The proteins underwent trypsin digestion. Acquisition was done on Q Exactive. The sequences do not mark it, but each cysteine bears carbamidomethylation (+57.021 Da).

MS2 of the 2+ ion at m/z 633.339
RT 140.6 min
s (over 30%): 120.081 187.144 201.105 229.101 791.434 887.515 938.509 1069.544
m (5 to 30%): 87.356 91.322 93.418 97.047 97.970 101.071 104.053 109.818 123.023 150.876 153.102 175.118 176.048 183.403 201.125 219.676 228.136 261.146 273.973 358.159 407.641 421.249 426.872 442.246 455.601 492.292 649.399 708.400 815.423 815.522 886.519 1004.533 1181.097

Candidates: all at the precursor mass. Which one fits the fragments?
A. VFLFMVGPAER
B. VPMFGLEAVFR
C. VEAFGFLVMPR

B, that is, VPMFGLEAVFR. Ion types: b and y; matched: 1 for A, 6 for B and 1 for C.

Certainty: high, 99%
Assignments: 120.081 -> immonium F, 938.509 -> y8, 1069.544 -> y9, 791.434 -> y7, 175.118 -> y1, 492.292 -> y4, 104.053 -> immonium M, 421.249 -> y3